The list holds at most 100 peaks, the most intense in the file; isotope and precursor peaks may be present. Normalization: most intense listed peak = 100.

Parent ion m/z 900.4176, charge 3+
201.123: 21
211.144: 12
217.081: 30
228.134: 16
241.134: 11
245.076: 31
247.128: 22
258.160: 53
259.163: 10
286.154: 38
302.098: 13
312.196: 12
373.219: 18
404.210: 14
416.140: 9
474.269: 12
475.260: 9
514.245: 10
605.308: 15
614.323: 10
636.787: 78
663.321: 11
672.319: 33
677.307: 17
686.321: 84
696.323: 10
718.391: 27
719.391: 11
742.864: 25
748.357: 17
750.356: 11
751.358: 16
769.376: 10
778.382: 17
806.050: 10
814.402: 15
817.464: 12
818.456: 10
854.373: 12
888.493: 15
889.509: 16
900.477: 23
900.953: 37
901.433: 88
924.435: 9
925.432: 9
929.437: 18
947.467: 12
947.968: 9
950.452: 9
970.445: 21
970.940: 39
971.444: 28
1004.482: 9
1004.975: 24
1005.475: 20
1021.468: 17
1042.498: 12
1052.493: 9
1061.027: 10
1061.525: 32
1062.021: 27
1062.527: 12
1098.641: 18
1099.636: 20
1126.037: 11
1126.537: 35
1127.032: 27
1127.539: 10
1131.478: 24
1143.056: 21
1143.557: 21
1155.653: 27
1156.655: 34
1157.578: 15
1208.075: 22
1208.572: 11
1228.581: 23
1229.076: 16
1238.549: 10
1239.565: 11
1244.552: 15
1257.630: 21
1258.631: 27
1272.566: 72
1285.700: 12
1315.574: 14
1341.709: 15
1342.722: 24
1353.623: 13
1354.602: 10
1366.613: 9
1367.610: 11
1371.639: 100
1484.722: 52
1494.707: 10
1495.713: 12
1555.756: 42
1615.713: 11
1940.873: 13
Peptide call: WVYPLTPEVNFTDSTAQSYTHSR (probable, 90%)
PTMs: none
Elemental formula: C122H175N31O39
Calculated mass: 2698.2663 Da
Precursor error: -13.1 ppm
Intensity explained: 12%
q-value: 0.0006
Annotated peaks:
ion	m/z
y5	663.32
y6	750.36
y12	1353.62
y12 2+	677.31
y17 2+	970.45
y20 2+	1126.04
b2	286.15
a2	258.16
a2 M+1	259.16
y17 2+ M+1	970.94
y17 2+ M+2	971.44
Probably mixed in: DEGNYLDDALVKQDAQDLYEAGEK [z=3] - b2 245.08, b3 302.10, b4 416.14, y6 696.32, y8 924.44, y9 1052.49, y11 1238.55, y12 1366.61, y13 1494.71

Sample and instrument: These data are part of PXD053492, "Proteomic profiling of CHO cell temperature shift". The sample under study is from Cricetulus griseus. Proteins were cut into peptides with trypsin. Fragmentation was carried out by HCD, with Orbitrap Eclipse as the instrument.